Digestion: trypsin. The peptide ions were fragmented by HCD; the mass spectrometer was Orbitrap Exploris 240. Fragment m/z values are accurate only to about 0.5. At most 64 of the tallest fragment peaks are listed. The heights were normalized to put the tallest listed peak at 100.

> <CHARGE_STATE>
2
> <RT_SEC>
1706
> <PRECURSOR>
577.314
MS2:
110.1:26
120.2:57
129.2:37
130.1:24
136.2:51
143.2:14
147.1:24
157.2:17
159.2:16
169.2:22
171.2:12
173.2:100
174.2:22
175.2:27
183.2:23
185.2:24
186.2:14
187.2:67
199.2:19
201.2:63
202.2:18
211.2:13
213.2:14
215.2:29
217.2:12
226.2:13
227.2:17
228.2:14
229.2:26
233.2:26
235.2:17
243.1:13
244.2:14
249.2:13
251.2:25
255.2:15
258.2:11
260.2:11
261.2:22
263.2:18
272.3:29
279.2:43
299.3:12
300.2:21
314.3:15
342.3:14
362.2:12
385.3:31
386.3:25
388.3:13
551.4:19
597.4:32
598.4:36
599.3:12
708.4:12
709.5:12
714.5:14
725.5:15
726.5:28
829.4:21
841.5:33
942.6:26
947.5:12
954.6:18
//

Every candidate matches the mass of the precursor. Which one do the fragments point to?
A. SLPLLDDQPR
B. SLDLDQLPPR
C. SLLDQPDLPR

Candidate C.

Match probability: 99%
Fragment annotation:
mz,ion
157.2,y_1-H2O
173.2,a_2
175.2,y_1
183.2,b_2-H2O
201.2,b_2
255.2,y_2-NH3
272.3,y_2
299.3,y_5++
314.3,b_3
385.3,y_3
597.4,y_5
708.4,y_6-NH3
725.5,y_6